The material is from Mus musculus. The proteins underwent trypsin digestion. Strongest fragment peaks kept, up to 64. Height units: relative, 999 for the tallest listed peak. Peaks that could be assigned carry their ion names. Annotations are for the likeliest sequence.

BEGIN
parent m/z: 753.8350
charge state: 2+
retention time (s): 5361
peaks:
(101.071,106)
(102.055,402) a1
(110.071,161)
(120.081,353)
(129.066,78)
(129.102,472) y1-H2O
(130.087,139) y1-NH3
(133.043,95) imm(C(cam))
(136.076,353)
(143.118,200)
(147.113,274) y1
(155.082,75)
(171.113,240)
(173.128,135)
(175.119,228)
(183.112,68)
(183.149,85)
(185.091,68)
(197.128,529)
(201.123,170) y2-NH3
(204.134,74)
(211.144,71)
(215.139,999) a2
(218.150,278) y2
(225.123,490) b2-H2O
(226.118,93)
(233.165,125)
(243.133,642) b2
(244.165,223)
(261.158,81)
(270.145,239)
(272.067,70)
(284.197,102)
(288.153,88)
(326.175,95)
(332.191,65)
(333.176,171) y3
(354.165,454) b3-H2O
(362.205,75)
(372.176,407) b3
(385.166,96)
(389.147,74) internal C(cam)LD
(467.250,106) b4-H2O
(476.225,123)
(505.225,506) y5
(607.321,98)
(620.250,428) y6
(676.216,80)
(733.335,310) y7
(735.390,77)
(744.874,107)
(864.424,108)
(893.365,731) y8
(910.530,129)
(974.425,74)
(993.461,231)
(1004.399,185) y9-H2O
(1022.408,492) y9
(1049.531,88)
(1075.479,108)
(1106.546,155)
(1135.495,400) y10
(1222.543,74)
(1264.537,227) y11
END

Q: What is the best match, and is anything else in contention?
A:
1) ELELQ(deam)C(cam)LDGDDAK | confident

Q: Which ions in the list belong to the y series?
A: y1, y2, y3, y5, y6, y7, y8, y9, y10 and y11.

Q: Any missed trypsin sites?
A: There are none.

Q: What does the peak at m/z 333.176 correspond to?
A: That's y3 at m/z 333.176, in other words the last 3 residues (DAK), charge 1+.